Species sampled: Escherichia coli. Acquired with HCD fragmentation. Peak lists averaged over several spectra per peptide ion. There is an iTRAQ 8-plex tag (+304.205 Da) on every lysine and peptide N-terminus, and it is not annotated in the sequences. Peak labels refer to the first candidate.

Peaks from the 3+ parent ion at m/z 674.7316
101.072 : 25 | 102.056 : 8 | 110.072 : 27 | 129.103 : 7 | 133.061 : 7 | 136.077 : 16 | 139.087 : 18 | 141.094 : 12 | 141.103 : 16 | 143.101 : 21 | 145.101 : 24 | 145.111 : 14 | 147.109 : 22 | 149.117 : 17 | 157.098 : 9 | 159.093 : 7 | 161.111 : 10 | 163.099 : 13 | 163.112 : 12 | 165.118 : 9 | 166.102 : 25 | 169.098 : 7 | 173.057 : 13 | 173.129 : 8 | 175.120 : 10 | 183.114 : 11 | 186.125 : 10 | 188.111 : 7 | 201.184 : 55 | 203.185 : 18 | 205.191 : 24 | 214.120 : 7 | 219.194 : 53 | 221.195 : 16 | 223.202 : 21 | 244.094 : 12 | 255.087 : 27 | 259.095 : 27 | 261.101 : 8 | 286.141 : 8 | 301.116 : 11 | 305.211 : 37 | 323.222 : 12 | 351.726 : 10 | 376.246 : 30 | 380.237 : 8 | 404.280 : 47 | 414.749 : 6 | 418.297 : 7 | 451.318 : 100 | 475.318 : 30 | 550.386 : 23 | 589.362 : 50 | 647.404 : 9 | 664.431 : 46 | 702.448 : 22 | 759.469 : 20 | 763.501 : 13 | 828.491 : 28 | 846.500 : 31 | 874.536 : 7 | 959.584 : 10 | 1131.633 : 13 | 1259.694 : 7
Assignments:
  451.318 y1
  589.362 b3
  404.280 b1
  664.431 y3
  305.211 tag ion
  846.500 b6
  475.318 b2
  828.491 b6-H2O
  101.072 immonium Q
  550.386 y2
  702.448 b4
  759.469 b5
  763.501 y4
  1131.633 b9
  301.116 int. GDQ
  959.584 b7
  647.404 y3-NH3
  286.141 int. LGD
  1259.694 b10
  874.536 y5-NH3
Candidates, best first:
1. VANLGSLGDQVNVK - very strong
Theoretical neutral mass: 2021.1731 Da; Share of listed intensity explained: 43%; Source protein: Large ribosomal subunit protein bL9 (rplI, P0A7R1); Position in protein: 9-22; Species: Escherichia coli; Residues the ladder does not order: G8-D9